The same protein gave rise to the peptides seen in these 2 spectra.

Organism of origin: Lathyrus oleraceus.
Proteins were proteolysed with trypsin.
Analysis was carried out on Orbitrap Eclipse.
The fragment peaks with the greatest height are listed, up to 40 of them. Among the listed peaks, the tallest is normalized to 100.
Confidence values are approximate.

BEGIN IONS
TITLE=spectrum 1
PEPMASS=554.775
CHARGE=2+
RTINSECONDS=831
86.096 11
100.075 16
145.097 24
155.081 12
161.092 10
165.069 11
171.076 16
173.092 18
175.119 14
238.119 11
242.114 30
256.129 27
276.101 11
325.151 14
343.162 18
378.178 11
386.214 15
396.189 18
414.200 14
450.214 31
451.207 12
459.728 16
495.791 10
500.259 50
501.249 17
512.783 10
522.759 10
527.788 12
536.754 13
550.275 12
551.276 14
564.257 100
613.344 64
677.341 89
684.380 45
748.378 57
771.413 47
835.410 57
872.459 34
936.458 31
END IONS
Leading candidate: ATTSAINGM(+15.99)AR
Est. probability: 0.99
Peak identities:
  86.096 immonium L/I
  145.097 a2
  155.081 b2-H2O
  173.092 b2
  175.119 y1
  256.129 b3-H2O
  276.101 internal-GM(+15.99)A
  343.162 b4-H2O
  386.214 y4-CH4SO
  414.200 b5-H2O
  450.214 y4
  459.728 y9-H2O 2+
  500.259 y5-CH4SO
  564.257 y5
  613.344 y6-CH4SO
  677.341 y6
  684.380 y7-CH4SO
  748.378 y7
  771.413 y8-CH4SO
  835.410 y8
  872.459 y9-CH4SO
  936.458 y9

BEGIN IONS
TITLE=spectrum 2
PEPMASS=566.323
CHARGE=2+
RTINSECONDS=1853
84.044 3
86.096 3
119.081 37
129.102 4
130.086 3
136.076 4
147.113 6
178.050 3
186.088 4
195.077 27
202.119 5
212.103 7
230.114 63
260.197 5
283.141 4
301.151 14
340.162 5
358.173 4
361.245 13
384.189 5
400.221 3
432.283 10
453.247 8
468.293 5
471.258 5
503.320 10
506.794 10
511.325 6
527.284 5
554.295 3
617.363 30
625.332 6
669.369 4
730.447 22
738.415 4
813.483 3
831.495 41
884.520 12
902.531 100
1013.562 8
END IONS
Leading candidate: TQATINAATLK
Est. probability: 0.99
Peak identities:
  84.044 immonium Q-NH3
  86.096 immonium L/I
  129.102 y1-H2O
  130.086 y1-NH3
  147.113 y1
  186.088 internal-NA
  202.119 a2
  212.103 b2-H2O
  230.114 b2
  260.197 y2
  283.141 b3-H2O
  301.151 b3
  358.173 internal-NAAT
  361.245 y3
  384.189 b4-H2O
  400.221 internal-ATIN
  432.283 y4
  503.320 y5
  506.794 y10-H2O 2+
  617.363 y6
  730.447 y7
  813.483 y8-H2O
  831.495 y8
  884.520 y9-H2O
  902.531 y9
  1013.562 y10-NH3

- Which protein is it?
  Uncharacterized protein (KIW84_015818, A0A9D5H117, Pisum sativum).

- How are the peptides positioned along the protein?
  ATTSAINGMAR (422-432), TQATINAATLK (569-579).

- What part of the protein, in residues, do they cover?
  Together they cover 22 out of 810 residues (3%).